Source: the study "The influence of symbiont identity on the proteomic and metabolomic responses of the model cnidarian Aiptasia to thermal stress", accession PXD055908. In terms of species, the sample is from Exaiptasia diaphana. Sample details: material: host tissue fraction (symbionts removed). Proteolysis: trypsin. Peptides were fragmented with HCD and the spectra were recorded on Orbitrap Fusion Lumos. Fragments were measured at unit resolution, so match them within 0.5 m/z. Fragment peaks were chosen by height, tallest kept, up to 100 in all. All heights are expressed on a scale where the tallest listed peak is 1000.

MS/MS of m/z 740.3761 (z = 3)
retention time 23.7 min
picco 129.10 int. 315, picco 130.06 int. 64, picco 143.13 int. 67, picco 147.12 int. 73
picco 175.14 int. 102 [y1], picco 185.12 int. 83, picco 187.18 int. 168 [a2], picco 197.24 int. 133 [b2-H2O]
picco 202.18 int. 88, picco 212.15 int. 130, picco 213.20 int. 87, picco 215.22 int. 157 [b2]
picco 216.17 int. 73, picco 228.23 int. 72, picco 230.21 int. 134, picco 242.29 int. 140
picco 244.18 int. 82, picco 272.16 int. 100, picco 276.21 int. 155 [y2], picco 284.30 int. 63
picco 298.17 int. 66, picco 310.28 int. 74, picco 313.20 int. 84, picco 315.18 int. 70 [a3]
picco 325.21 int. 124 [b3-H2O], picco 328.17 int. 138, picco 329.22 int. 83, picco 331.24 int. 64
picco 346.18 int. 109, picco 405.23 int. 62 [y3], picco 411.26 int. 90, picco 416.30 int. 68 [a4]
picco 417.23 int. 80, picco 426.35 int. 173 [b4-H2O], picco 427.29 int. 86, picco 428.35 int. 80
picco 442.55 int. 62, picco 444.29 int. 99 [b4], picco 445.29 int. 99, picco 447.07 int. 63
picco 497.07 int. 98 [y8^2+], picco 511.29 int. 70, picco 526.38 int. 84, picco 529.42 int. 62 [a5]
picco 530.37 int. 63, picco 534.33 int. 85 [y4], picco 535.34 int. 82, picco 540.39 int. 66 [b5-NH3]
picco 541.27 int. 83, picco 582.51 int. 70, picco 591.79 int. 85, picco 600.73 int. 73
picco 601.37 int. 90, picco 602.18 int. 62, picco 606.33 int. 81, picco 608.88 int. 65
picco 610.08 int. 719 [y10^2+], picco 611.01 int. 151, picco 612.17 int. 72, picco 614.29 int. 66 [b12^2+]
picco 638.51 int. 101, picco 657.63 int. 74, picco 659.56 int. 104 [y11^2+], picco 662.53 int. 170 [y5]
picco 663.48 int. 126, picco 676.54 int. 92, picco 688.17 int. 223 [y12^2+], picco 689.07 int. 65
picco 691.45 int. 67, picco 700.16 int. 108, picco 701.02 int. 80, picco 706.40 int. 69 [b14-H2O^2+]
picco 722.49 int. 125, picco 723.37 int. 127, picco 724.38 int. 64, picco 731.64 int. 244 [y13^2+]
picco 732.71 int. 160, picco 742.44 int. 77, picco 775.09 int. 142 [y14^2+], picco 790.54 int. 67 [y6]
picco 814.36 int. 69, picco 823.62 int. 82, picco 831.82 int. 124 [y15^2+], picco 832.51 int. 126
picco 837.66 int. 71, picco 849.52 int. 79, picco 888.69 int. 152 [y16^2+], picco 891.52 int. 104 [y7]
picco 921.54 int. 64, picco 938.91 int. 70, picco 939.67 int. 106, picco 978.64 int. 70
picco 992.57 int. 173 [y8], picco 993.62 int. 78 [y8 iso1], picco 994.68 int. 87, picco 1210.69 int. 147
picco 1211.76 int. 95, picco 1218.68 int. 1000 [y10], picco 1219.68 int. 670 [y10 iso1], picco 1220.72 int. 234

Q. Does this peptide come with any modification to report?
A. No modifications to list.

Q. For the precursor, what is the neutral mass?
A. With 1.00728 as the proton mass, (m/z − 1.00728) × 3 = 2218.106 Da.

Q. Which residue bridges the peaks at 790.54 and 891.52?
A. Between the peaks lies a gap of 100.98, matching threonine (T), for which the residue mass is 101.05.

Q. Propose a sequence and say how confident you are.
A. LTQTINSSGVPETTQKEETR (prob. 0.99)

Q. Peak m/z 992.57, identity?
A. The m/z 992.57 peak is y8, meaning the last 8 residues (TTQKEETR), charge 1+.